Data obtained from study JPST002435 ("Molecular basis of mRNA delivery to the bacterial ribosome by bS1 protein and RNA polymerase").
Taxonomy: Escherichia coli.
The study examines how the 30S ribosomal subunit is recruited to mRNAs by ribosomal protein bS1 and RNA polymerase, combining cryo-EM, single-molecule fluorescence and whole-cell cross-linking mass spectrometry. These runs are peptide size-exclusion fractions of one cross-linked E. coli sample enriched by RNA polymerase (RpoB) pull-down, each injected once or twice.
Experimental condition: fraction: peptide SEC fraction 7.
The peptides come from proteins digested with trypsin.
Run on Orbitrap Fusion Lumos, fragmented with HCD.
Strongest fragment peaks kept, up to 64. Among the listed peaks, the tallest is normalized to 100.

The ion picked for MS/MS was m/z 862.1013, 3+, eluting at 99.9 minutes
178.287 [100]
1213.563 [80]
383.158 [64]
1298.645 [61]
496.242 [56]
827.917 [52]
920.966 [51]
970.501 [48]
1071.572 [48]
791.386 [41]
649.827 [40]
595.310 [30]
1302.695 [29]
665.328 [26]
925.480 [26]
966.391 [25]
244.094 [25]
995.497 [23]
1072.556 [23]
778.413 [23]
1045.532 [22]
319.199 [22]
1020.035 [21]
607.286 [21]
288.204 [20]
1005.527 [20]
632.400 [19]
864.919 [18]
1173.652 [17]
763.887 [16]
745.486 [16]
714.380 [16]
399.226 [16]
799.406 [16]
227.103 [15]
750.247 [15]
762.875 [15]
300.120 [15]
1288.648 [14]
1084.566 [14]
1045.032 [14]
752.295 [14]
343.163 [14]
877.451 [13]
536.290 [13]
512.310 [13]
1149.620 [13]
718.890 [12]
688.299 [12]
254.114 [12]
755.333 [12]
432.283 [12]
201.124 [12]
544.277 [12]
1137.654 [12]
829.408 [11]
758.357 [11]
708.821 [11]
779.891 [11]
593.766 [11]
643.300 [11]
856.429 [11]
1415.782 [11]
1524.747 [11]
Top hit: VN[Ammonia-loss]GELVDAC[Carbamidomethyl]DLIENDAQLSIITAK [0.40]
Measured neutral mass: 2583.282 Da
Marked peaks: y3 +TAK 319.20 | y4 +I 432.28 | y6 +SI 632.40 | y7 +L 745.49 | y11 1173.65 | y12 +E 1302.70 | y13 +I 1415.78 | y18 2+ 995.50 | y19 2+ +V 1045.03 | b3 +VN[Ammonia-loss]G 254.11 | b4 +E 383.16 | b5 +L 496.24 | b6 +V 595.31 | y2-NH3 201.12 | p-NH3 3+ 856.43 | internal GELV 399.23 | y19 2+ 13C 1045.53